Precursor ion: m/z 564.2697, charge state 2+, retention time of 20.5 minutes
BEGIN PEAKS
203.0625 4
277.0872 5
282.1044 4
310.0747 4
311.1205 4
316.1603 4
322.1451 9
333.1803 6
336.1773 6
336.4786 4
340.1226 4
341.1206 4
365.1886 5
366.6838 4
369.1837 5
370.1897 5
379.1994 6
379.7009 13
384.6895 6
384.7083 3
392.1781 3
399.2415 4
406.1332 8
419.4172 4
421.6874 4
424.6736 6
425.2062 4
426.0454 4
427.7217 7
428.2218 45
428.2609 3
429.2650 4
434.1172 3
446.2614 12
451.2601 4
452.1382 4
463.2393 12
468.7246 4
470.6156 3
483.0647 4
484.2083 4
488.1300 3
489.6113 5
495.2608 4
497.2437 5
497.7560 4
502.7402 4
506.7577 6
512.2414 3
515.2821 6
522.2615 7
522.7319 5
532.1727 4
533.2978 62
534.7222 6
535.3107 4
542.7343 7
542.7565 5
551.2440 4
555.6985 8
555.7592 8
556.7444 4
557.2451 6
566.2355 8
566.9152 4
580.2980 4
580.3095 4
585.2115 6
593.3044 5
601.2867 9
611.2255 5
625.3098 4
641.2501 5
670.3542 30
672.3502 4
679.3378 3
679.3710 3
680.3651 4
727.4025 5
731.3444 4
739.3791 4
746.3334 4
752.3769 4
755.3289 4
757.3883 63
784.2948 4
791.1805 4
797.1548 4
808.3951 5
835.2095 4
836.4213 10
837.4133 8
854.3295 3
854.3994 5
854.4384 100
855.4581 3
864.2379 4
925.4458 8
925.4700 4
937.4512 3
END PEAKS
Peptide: DSAPSHSISAR
Certainty: 99%
PTMs: none
Matched intensity: 50%
Cleavages seen: 8 of 10
Neutral mass: 1126.525 Da
Order not fixed by the main ion series: S9-R11
Peak identities: 203.06 [b2], 316.16 [y3-NH3], 322.15 [int(PSH)], 333.18 [y3], 370.19 [y7-H2O^2], 379.20 [y7^2], 425.21 [int(SHSI)], 427.72 [y8^2], 428.26 [y4-H2O], 446.26 [y4], 463.24 [y9^2], 497.76 [y10-H2O^2], 506.76 [y10^2], 515.28 [y5-H2O], 522.26 [int(PSHSI)], 533.30 [y5], 555.76 [precursor-NH3^2], 670.35 [y6], 739.38 [y7-H2O], 757.39 [y7], 836.42 [y8-H2O], 837.41 [y8-NH3], 854.44 [y8], 925.47 [y9]

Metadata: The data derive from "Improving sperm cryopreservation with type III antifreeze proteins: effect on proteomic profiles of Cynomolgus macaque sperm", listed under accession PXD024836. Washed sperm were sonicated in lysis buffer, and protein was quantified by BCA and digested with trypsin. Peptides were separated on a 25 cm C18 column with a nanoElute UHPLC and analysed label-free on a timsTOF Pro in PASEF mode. Conditions of this sample: organism: Macaca fascicularis; material: sperm. The peptides come from proteins digested with trypsin. Which instrument? timsTOF Pro.